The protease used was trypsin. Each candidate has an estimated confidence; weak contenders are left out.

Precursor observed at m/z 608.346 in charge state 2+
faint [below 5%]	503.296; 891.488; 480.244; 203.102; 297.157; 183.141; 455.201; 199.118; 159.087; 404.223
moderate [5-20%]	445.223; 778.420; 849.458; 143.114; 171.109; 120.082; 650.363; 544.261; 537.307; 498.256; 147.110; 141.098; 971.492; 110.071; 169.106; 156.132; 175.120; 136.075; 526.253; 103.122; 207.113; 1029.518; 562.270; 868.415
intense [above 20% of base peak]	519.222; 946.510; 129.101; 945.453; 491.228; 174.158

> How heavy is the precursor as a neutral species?
Applying (m/z − 1.00728) × 2 yields 1214.677 Da.

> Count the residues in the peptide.
A total of 11 residues.

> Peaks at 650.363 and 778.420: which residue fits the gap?
The match is glutamine (Q): gap 128.057, residue mass 128.059.

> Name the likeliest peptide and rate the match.
#1 GIVPAQFVQTR - 99%

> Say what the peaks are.
m/z 946.510: y8
m/z 778.420: y6
m/z 849.458: y7
m/z 120.082: immonium F
m/z 650.363: y5
m/z 175.120: y1
m/z 503.296: y4
m/z 297.157: int(PAQ)
m/z 404.223: y3

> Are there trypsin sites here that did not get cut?
None were missed.

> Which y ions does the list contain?
y1, y3, y4, y5, y6, y7 and y8.

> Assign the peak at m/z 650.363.
That's y5 at m/z 650.363, in other words the last 5 residues (FVQTR), charge 1+.